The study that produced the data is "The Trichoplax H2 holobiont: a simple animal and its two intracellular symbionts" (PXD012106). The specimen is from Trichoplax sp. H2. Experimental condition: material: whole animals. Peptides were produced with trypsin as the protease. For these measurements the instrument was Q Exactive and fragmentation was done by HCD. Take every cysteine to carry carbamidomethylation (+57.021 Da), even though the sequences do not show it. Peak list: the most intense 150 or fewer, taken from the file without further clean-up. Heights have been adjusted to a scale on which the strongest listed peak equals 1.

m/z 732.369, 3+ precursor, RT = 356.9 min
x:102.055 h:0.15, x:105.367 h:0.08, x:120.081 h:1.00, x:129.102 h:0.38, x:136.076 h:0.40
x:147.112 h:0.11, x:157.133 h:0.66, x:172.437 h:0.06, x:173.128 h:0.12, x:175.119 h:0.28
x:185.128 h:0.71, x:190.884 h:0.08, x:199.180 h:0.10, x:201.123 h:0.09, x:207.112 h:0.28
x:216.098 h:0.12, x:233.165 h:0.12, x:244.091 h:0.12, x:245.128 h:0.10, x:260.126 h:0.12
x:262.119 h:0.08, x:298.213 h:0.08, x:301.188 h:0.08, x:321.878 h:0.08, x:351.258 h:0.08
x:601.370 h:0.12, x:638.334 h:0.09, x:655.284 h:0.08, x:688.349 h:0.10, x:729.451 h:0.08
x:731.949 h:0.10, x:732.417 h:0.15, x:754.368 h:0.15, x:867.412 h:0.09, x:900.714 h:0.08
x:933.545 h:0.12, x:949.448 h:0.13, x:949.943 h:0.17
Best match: ALLFNENEDTDGFKEIIAR
How sure: 90%
Modifications: none
Formula: C97H151N25O33
Calculated monoisotopic mass: 2194.0906 Da
Source protein: glutamyl aminopeptidase (TRIADDRAFT_63839, B3RUZ0)
Position in protein: 361-379
Precursor neutral mass: 2194.085 Da
Order not fixed by the main ion series: A1-L2, F4-E6, N7-D11, G12-F13, E15-A18
Fragment annotation: 102.055 = imm. E; 120.081 = imm. F; 157.133 = a2; 175.119 = y1; 185.128 = b2; 216.098 = internal-NE-28; 244.091 = internal-NE; 262.119 = internal-FN; 298.213 = b3; 301.188 = y5^2; 601.370 = y5; 688.349 = y12-18^2; 729.451 = y6; 754.368 = y13^2; 867.412 = y15-17^2; 933.545 = y8; 949.448 = y16^2; 949.943 = y16^2 isotope